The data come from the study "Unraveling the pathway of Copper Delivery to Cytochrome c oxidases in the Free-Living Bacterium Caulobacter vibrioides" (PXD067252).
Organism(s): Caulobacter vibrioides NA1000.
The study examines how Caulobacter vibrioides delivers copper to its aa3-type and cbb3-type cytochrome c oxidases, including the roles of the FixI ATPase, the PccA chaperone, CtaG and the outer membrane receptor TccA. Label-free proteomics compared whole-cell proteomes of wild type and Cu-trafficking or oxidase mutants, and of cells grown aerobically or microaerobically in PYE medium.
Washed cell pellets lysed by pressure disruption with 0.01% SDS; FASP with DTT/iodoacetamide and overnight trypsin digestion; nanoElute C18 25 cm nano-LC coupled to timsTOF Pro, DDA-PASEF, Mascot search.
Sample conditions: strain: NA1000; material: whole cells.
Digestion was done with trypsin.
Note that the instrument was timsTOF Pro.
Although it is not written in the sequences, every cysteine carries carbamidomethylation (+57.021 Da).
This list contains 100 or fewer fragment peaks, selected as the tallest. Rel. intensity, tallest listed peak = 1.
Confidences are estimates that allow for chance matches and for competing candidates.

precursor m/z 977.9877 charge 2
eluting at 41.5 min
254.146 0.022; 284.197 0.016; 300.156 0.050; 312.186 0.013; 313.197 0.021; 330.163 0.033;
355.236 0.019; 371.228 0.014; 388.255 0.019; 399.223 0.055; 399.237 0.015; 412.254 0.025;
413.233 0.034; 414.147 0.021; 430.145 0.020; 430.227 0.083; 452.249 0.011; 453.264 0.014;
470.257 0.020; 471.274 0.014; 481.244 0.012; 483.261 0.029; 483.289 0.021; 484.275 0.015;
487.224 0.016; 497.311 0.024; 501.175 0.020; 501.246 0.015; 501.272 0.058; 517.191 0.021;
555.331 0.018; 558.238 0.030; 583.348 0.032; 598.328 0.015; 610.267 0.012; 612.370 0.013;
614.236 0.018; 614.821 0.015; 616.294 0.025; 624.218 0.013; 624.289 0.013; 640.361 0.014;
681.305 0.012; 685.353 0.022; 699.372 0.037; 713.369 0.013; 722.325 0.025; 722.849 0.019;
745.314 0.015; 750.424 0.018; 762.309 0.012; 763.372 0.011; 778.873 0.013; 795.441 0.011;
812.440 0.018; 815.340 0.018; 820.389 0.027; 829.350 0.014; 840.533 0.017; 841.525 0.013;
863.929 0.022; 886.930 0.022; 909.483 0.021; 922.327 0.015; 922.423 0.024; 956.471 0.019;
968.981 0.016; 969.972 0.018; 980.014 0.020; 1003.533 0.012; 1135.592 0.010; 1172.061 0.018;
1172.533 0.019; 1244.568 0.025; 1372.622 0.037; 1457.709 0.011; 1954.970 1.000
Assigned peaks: 284.197 internal LAV | 300.156 b3 | 355.236 internal AVLA | 371.228 a4 | 399.223 b4 | 430.227 y4 | 483.261 y5-H2O | 501.272 y5 | 583.348 b6 | 612.370 a7 | 616.294 y6 | 640.361 b7 | 722.325 y14++ | 763.372 y7 | 778.873 y15++ | 812.440 b9 | 820.389 y8 | 863.929 y17++ | 968.981 precursor-H2O++ | 1135.592 b11 | 1244.568 y11 | 1372.622 y13 | 1954.970 precursor
Match: DLAVLAGATWHGFDAPGEK
Confidence: very high
Next best: nothing close
Mods: none; Chemical formula: C89H131N23O27; Precursor mass error: +1.2 ppm; Explained intensity: 62%; Cleavages seen: 13 of 18; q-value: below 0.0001; From protein: Capsular polysaccharide biosynthesis protein (CCNA_00668, A0A0H3C7I7); Residues: 298-316; Protein's organism: Caulobacter vibrioides; Measured neutral mass: 1953.961 Da; Order not shown by the fragments: D1-L2, W10-H11, P16-K19